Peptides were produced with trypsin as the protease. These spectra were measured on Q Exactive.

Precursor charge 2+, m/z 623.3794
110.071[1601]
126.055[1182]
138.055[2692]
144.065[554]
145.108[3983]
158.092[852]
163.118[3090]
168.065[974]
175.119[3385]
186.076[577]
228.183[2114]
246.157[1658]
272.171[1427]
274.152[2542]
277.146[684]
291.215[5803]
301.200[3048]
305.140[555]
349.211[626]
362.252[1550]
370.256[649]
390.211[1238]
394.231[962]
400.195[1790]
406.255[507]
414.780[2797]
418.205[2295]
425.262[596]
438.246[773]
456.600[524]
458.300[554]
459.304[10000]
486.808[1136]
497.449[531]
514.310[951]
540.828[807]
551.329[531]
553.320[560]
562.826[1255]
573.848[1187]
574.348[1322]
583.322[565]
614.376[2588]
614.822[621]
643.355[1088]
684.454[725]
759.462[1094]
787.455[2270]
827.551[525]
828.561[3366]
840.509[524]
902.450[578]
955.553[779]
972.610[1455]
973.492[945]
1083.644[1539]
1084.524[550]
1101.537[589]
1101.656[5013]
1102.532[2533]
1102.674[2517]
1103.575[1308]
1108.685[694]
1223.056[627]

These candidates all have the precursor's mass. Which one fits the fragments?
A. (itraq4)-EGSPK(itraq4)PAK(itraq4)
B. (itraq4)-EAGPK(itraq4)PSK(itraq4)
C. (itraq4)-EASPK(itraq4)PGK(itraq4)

Choice A, (itraq4)-EGSPK(itraq4)PAK(itraq4). The matched b and y ions number 13 for A, 5 for B and 5 for C.

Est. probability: 99%
Fragment matches:
- 459.304: y3
- 291.215: y1
- 145.108: tag ion
- 828.561: y5
- 414.780: y5++
- 614.376: precursor-H2O++
- 274.152: b1
- 418.205: b3
- 787.455: b5
- 400.195: b3-H2O
- 246.157: a1
- 362.252: y2
- 972.610: y7
- 390.211: a3
- 486.808: y7++
- 759.462: a5
- 394.231: b5++
- 514.310: int GSPK(itraq4)
- 955.553: b7
- 370.256: int PK(itraq4)
- 458.300: y6++